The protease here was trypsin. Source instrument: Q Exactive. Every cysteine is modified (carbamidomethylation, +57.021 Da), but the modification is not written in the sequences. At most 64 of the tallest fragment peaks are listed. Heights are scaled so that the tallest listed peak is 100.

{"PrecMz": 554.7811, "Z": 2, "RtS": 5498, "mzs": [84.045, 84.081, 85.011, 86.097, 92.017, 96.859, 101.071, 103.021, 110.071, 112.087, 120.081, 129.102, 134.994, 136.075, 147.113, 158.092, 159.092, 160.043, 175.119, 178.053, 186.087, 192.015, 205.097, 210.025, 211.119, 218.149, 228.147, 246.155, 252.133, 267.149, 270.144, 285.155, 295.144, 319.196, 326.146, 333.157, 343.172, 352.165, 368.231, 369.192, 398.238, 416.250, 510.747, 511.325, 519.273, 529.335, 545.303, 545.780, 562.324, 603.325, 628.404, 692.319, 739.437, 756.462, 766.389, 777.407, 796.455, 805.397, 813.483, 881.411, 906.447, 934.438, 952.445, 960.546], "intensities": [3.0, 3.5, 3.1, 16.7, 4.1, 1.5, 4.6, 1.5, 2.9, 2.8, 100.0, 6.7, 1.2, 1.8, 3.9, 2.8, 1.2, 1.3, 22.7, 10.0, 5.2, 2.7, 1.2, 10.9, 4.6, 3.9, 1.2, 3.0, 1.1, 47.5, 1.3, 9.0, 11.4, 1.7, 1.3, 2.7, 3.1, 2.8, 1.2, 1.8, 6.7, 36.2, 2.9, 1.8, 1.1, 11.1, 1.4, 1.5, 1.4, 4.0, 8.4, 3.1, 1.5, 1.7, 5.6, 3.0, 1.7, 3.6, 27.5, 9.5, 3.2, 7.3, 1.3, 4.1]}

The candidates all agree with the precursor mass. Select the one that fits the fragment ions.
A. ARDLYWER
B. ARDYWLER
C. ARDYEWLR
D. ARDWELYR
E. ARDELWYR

B

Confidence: secure, 99%
Assignments:
175.119: y1
603.325: y4
766.389: y5
881.411: y6
228.147: b2
343.172: b3
692.319: b5
805.397: b6
934.438: b7
158.092: y1-NH3
510.747: y7-NH3²⁺
211.119: b2-NH3
326.146: b3-NH3
777.407: a6
906.447: a7
545.780: precursor-H2O²⁺
84.045: Imm-E-H2O
86.097: Imm-L/I
112.087: Imm-R-NH3
136.075: Imm-Y
159.092: Imm-W
Likely interfering peptide: FFGQVLPTAK, charge 2, m/z 554.31; its peaks: y1 147.113, y2 218.149, b2 295.144, y3 319.196, b3 352.165, y4 416.250, y5 529.335, y6 628.404, y7 756.462, y8 813.483, y9 960.546